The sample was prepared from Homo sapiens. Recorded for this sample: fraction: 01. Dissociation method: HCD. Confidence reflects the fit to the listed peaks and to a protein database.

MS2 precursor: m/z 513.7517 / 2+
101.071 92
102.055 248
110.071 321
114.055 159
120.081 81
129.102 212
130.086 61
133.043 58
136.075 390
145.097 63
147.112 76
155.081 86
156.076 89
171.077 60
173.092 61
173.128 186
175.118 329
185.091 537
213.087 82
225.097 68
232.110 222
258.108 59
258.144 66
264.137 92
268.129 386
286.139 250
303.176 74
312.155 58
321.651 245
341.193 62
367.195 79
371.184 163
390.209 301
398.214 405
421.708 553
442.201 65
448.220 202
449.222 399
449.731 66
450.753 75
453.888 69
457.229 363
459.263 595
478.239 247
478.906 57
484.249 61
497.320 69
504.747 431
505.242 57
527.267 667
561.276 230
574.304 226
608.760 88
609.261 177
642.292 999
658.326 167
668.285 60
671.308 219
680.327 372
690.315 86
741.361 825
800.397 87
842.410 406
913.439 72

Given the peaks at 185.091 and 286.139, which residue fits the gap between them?
A gap of 101.048 fits threonine (T), residue mass 101.048.

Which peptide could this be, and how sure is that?
[Acetyl]-AATVDHSQR
Probability: 0.99
Not ruled out: -

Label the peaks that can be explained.
101.071 is Q immonium | 110.071 is H immonium | 114.055 is b1 | 145.097 is AT-CO internal | 155.081 is AT-H2O internal | 173.092 is AT internal | 175.118 is y1 | 185.091 is b2 | 225.097 is HS internal | 258.144 is a3 | 264.137 is y4 2+ | 268.129 is b3-H2O | 286.139 is b3 | 303.176 is y2 | 321.651 is y5 2+ | 367.195 is b4-H2O | 371.184 is y6 2+ | 390.209 is y3 | 421.708 is y7 2+ | 448.220 is y8-H2O 2+ | 457.229 is y8 2+ | 504.747 is prec-H2O 2+ | 505.242 is prec-NH3 2+ | 527.267 is y4 | 642.292 is y5 | 741.361 is y6 | 842.410 is y7 | 913.439 is y8

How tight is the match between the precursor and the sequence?
Error -0.2 ppm vs. calculated m/z 513.7518.

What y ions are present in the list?
y1, y2, y3, y4, y5, y6, y7 and y8.

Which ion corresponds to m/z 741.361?
The peak at m/z 741.361 is y6: the last 6 residues (VDHSQR), charge 1+.